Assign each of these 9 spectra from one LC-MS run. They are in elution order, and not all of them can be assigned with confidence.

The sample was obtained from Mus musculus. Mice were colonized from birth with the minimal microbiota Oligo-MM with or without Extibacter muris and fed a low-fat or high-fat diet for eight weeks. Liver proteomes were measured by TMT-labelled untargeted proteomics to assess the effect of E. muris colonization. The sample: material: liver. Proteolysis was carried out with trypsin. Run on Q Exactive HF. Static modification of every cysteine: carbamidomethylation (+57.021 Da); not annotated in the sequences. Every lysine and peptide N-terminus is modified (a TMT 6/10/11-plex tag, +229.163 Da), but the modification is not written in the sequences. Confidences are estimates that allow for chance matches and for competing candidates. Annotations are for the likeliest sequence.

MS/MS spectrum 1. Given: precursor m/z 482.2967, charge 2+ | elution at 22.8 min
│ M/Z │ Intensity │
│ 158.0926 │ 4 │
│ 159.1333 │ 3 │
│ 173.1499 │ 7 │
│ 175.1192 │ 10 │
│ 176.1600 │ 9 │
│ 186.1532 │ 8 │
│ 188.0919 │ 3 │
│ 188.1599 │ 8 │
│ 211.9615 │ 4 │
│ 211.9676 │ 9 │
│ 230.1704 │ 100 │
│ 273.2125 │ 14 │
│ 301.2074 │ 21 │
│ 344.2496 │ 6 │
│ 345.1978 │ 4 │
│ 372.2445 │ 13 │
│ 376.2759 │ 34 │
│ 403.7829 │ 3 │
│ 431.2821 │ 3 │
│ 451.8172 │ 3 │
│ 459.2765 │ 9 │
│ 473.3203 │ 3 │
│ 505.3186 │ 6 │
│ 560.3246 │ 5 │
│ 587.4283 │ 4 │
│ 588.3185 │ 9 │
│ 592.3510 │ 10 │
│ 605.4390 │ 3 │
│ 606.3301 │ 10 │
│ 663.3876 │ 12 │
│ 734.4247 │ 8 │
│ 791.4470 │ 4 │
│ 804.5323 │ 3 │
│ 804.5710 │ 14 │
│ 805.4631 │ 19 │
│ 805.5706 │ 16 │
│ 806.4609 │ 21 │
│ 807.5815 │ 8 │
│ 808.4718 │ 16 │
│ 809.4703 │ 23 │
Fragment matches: no ion series assigned
Sequence: unassigned

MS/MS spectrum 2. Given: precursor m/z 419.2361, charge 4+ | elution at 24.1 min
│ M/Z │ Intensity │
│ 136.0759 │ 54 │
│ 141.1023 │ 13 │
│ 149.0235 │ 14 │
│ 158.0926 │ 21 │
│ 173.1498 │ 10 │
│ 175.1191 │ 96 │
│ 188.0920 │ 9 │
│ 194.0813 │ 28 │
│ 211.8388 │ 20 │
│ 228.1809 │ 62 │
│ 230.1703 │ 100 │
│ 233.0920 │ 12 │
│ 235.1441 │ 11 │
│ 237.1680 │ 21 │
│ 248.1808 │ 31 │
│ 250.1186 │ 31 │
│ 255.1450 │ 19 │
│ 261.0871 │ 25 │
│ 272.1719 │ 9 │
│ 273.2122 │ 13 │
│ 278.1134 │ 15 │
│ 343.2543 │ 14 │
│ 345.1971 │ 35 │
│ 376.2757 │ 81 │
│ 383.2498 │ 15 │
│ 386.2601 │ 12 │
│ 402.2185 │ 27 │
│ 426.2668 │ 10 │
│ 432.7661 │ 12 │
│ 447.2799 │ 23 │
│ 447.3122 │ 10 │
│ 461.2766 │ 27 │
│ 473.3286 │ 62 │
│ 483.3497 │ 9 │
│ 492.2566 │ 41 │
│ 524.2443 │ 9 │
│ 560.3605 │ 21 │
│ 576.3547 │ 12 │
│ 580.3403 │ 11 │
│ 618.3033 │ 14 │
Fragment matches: no ion series assigned
Sequence: none found

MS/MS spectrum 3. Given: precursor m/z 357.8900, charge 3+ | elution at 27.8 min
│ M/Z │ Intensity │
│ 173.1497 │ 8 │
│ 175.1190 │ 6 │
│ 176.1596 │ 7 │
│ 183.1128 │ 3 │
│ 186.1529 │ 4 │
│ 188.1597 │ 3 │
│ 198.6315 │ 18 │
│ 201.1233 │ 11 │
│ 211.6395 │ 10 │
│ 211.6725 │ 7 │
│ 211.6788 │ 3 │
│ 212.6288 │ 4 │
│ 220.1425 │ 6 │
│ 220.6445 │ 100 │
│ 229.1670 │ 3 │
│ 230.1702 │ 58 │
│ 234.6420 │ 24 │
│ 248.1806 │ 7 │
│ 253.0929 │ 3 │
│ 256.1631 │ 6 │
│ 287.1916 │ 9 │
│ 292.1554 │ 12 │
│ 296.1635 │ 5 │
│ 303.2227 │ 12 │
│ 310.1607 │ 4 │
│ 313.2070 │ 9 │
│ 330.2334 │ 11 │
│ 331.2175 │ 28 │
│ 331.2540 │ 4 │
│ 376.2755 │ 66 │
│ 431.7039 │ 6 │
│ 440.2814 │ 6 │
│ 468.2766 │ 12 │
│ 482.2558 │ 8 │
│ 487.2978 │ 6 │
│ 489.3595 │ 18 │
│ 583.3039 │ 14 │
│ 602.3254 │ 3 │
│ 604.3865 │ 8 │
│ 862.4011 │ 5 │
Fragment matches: no ion series assigned
Sequence: unknown

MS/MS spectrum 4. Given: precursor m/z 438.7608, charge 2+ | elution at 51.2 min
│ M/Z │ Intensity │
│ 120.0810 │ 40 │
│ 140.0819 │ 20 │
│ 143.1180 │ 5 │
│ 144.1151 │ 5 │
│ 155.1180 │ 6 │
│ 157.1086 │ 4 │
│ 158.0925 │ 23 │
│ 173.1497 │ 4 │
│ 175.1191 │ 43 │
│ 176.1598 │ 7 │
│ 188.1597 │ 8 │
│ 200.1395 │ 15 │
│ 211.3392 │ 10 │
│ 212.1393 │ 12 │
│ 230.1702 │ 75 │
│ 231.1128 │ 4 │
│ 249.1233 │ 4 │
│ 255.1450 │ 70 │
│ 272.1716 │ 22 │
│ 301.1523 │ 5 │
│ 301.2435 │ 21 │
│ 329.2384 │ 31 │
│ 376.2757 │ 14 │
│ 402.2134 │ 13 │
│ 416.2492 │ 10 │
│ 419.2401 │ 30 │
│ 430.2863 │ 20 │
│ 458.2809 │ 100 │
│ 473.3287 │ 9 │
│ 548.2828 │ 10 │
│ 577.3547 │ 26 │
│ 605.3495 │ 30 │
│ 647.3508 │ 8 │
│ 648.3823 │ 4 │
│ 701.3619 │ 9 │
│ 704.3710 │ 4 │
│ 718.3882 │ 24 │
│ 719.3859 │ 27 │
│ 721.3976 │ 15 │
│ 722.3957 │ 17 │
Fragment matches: no ion series assigned
Sequence: no confident match

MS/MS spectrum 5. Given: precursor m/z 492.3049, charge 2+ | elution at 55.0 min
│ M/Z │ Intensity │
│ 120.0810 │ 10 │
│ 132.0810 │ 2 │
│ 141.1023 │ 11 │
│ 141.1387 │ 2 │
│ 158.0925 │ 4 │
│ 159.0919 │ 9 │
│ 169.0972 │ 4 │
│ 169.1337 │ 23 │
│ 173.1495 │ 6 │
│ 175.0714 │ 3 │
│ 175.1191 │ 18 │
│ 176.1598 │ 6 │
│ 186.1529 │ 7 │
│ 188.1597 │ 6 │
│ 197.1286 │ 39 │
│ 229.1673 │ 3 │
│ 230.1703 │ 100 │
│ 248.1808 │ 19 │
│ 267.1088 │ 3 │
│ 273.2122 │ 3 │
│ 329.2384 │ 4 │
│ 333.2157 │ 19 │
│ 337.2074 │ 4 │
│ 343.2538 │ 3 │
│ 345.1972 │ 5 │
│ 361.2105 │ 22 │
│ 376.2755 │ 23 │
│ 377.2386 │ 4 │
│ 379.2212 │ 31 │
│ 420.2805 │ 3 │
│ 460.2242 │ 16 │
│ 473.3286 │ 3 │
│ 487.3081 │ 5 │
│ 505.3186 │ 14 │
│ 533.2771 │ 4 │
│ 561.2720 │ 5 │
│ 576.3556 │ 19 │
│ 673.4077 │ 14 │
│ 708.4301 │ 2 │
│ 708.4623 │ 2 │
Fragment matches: no ion series assigned
Sequence: unassigned

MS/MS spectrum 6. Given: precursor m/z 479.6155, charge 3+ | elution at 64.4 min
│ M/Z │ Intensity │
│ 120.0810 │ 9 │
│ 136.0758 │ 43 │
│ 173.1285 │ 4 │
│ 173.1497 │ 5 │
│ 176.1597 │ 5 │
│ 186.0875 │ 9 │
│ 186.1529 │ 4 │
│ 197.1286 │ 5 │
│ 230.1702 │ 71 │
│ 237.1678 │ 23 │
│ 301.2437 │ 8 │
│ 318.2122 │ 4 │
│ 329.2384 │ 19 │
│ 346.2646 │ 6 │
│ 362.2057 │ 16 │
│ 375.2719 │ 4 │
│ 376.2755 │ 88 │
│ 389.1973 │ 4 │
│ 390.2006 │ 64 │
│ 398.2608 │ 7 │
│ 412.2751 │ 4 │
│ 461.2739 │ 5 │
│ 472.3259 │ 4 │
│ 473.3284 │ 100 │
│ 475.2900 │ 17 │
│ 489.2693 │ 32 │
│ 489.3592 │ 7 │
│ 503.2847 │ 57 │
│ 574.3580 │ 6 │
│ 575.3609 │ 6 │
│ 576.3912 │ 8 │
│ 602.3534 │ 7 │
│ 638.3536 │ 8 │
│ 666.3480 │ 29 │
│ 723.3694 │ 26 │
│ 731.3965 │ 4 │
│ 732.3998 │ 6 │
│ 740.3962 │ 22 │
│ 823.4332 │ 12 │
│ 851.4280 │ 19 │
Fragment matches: {"y(2)": 473.3284, "y(1)": 376.2755, "tag ion": 230.1702, "b(1)": 390.2006, "b(2)": 503.2847, "y(2)^2": 237.1678, "a(2)": 475.2900, "a(1)": 362.2057, "Imm-F": 120.0810, "b(3)": 602.3534, "a(3)": 574.3580}
Sequence: CLVQSFPK - 55%

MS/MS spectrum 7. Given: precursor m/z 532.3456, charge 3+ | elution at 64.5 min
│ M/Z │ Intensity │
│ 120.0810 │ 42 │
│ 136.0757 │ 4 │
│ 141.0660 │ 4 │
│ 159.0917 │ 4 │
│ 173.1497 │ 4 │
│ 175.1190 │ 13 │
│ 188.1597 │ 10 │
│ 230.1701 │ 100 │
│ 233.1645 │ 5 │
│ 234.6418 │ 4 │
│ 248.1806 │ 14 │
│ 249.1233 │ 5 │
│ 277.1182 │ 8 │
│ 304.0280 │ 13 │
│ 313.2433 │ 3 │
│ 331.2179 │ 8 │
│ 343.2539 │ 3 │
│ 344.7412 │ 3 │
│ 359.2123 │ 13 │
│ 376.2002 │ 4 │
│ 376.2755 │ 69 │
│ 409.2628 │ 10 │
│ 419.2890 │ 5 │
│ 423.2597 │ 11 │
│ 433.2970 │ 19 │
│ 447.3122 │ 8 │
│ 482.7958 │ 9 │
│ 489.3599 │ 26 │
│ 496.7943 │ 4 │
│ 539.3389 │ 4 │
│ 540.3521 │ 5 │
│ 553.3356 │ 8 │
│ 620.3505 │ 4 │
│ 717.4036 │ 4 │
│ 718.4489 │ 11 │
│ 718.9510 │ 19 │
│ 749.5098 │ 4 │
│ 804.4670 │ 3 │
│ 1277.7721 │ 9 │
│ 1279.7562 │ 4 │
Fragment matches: no ion series assigned
Sequence: no reliable match

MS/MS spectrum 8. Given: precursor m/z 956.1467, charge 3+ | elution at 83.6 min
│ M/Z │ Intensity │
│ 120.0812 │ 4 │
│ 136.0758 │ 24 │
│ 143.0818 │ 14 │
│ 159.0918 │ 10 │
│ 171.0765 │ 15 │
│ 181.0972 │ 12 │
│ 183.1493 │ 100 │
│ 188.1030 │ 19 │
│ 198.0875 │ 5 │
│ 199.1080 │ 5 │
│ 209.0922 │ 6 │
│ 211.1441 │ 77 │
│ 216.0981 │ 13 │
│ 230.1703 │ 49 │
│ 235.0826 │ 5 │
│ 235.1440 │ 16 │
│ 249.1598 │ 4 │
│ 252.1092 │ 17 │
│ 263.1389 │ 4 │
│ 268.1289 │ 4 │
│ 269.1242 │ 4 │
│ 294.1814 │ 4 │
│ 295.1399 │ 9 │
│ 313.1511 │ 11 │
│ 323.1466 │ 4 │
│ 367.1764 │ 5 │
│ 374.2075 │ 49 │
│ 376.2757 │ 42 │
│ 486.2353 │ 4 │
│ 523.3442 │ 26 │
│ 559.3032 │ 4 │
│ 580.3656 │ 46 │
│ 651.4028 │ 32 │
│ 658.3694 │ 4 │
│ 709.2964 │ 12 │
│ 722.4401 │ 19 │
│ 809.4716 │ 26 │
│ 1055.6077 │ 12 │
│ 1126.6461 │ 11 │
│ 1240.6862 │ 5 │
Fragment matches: no ion series assigned
Sequence: unassigned

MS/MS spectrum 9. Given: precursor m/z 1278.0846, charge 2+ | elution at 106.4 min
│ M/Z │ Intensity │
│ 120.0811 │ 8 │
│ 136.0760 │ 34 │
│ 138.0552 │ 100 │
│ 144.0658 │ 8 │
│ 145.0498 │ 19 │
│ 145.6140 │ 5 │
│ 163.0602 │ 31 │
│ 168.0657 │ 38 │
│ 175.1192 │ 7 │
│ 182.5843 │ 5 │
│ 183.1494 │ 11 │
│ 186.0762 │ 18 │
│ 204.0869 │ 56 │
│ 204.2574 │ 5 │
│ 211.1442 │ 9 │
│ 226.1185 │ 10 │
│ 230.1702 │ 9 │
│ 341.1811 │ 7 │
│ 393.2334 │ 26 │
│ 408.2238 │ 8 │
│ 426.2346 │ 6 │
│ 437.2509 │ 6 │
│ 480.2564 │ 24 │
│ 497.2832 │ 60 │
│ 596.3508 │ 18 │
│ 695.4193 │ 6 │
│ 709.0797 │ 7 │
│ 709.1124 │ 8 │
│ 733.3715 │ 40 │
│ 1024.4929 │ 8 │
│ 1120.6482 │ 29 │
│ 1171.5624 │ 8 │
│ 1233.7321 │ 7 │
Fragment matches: no ion series assigned
Sequence: no confident match